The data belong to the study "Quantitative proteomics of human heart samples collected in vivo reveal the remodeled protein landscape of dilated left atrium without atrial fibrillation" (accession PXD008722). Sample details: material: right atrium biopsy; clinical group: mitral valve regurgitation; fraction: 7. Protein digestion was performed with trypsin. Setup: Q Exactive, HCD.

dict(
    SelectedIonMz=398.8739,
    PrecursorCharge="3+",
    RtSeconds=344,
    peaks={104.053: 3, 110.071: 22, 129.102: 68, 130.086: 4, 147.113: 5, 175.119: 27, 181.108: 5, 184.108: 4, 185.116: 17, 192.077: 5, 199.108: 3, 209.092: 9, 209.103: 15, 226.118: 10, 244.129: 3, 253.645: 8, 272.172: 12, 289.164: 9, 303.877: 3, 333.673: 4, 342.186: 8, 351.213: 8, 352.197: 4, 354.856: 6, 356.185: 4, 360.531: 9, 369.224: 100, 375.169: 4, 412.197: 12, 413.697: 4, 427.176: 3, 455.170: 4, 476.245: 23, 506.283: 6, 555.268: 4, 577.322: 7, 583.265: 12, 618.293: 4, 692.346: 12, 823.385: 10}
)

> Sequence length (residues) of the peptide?
The peptide has 10 residues.

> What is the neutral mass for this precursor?
Mass (neutral) 1193.600 Da, computed as (m/z − 1.00728) × 3.

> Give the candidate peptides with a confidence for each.
DKKMDAHPPR
ID confidence: confident, 98%

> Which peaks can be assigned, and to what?
  104.05 M immonium
  110.07 H immonium
  175.12 y1+
  181.11 AH-CO internal
  185.12 y3++
  209.10 AH internal
  226.12 b2-H2O+
  244.13 b2+
  253.65 y4++
  272.17 y2+
  289.16 y5++
  351.21 y3-H2O+
  352.20 y3-NH3+
  360.53 y9+++
  369.22 y3+
  375.17 KMD internal
  412.20 y7++
  413.70 b7++
  455.17 MDAH internal
  476.25 y8++
  506.28 y4+
  577.32 y5+
  618.29 b5+
  692.35 y6+
  823.39 y7+